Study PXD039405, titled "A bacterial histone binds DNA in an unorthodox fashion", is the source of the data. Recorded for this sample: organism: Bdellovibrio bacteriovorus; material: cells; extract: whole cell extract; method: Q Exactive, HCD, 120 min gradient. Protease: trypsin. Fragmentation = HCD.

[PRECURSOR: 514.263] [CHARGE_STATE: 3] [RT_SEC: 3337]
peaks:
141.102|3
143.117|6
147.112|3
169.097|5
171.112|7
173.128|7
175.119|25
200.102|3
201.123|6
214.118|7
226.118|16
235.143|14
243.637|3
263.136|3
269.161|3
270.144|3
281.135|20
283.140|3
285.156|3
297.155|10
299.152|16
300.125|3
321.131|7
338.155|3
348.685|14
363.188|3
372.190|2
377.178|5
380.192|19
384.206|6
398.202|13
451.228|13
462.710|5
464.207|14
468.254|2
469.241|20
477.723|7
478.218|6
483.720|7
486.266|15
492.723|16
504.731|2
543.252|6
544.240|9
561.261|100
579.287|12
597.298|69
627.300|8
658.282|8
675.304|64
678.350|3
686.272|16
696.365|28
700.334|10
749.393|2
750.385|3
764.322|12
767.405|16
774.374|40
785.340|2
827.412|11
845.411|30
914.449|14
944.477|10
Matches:
  PAGATAQVAVNPSSDR 99%
Modifications: none
Chemical formula: C63H105N21O24
Theoretical neutral mass: 1539.7641 Da
Cleavages seen: 13 of 15
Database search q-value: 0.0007
Source protein: Aconitate hydratase A (B9G79_05435, A0A1Z3N6I1)
Position in protein: 523-538
Organism: Bdellovibrio bacteriovorus
Measured neutral mass: 1539.767 Da
Peak identities: {"a2": 141.102, "internal VA-CO": 143.117, "b2": 169.097, "internal VA": 171.112, "y1": 175.119, "internal AQ": 200.102, "internal VN": 214.118, "b3": 226.118, "a4": 269.161, "y5 2+": 281.135, "internal AVN": 285.156, "b4": 297.155, "y6 2+": 338.155, "internal ATAQ": 372.190, "y3": 377.178, "b5-H2O": 380.192, "b5": 398.202, "b6-H2O": 451.228, "y4": 464.207, "b6": 469.241, "y5-H2O": 543.252, "y5-NH3": 544.240, "y5": 561.261, "b7-H2O": 579.287, "b7": 597.298, "y6-NH3": 658.282, "y6": 675.304, "b8-H2O": 678.350, "b8": 696.365, "b9-H2O": 749.393, "b9": 767.405, "y7": 774.374, "y8": 845.411, "y9": 944.477}